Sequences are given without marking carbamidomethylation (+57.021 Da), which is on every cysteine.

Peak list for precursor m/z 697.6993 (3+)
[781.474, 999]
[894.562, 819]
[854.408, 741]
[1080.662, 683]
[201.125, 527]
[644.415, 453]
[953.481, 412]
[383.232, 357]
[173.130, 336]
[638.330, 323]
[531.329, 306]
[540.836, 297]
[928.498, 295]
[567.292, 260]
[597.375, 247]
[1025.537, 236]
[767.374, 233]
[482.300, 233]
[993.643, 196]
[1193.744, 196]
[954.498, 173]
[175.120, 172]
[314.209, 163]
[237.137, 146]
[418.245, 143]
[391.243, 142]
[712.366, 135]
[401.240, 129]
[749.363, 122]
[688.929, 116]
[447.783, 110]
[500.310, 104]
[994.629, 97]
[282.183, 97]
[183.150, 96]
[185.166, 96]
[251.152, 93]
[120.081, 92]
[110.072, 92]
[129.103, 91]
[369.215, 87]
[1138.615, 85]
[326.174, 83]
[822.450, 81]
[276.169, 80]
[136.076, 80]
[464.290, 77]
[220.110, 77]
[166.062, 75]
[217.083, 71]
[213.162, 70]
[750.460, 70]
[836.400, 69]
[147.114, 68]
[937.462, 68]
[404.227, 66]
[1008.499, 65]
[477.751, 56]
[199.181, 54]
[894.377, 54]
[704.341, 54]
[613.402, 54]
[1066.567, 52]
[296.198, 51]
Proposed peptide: VLEQNQLEAIVSEAYQTR
Chance of being right: 0.99
Mods: none
Molecular formula: C90H147N25O32
Precursor mass error: +5.6 ppm
Explained intensity: 30%
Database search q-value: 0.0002
Stretches of unproven order: V1-L2, E3-Q6, L7-E8
Annotated peaks: 136.08 is imm. Y; 175.12 is y1; 185.17 is a2; 213.16 is b2; 276.17 is y2; 314.21 is a3; 404.23 is y3; 567.29 is y4; 638.33 is y5; 712.37 is b6; 749.36 is y6-H2O; 767.37 is y6; 836.40 is y7-H2O; 854.41 is y7; 937.46 is b8-NH3; 953.48 is y8; 954.50 is b8; 1008.50 is b9-NH3; 1025.54 is b9; 1066.57 is y9; 1138.62 is b10

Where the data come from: The sample was digested using trypsin. The peptide ions were fragmented by HCD; the mass spectrometer was Orbitrap Fusion Lumos.